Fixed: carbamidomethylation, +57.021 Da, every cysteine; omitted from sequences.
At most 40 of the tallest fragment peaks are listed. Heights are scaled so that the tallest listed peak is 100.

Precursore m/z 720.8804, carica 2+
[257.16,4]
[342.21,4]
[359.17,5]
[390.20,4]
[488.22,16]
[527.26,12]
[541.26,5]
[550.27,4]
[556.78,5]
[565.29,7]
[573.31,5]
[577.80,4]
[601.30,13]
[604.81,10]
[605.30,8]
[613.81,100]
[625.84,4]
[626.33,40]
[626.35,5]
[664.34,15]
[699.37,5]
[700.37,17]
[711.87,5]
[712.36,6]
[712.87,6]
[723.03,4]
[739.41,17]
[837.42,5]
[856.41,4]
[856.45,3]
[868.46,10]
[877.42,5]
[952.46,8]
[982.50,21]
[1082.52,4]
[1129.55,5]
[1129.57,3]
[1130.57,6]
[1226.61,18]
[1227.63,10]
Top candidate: LTPFNELVHDQK
How sure: confident
Molecular formula: C65H101N17O20
Calculated mass: 1439.7409 Da
Matched intensity: 79%
Cleavages seen: 9 of 11
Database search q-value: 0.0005
Residues whose order the peaks leave open: D10-K12
Fragment matches: y_2-H2O at 257.16 | int. ELV at 342.21 | int. PFN at 359.17 | y_3 at 390.20 | int. PFNE at 488.22 | y_4 at 527.26 | y_9-NH3++ at 556.78 | y_9++ at 565.29 | b_5 at 573.31 | int. PFNEL at 601.30 | y_10-H2O++ at 604.81 | y_10-NH3++ at 605.30 | y_10++ at 613.81 | y_5 at 626.33 | y_11++ at 664.34 | int. PFNELV at 700.37 | parent-NH3++ at 712.36 | y_6 at 739.41 | y_7 at 868.46 | y_8 at 982.50 | y_9 at 1129.57 | y_10 at 1226.61

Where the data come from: The analysed material came from Adineta vaga. Experimental condition: material: whole animal soluble protein extract. The peptides result from digestion with trypsin. Spectra were acquired on timsTOF Pro.